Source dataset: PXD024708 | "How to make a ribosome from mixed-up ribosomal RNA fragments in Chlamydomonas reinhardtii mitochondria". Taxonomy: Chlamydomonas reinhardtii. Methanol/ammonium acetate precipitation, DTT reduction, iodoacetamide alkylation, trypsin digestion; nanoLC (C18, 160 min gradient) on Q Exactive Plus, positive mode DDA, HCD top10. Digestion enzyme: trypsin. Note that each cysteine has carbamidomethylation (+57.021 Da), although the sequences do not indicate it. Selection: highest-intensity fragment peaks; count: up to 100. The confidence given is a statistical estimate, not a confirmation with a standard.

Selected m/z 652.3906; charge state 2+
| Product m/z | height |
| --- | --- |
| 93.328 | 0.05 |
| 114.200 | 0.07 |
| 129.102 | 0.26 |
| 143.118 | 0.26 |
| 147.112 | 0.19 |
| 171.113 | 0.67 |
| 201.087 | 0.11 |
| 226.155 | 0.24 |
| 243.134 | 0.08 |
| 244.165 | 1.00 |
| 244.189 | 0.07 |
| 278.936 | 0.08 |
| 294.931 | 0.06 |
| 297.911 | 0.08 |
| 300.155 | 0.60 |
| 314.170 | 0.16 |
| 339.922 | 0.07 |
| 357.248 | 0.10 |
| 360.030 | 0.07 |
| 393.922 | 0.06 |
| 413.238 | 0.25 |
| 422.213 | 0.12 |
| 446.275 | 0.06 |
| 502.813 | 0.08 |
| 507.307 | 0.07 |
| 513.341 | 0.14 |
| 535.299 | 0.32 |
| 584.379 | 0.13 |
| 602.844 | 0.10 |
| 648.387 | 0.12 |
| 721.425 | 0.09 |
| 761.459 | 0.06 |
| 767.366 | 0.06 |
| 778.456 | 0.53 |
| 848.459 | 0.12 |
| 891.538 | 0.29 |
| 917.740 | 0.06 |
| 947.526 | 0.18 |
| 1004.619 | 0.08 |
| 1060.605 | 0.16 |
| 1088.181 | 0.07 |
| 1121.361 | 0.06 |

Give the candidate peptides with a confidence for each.
VAELLGHAGVLPK
Posterior probability: 99%
Runners-up: none

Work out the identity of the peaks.
y2 244.165, b2 171.113, b3 300.155, y8 778.456, y9 891.538, y1-H2O 129.102, a2 143.118, b4 413.238, y2-H2O 226.155, y1 147.112, b10 947.526, b11 1060.605, int AEL 314.170, y5 513.341, y6 584.379, b9 848.459, int AE 201.087, y12²⁺ 602.844, y3 357.248, y7 721.425, y10²⁺ 502.813, int EL 243.134, y10 1004.619, y9²⁺ 446.275

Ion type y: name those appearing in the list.
y1, y2, y3, y5, y6, y7, y8, y9, y10 and y12.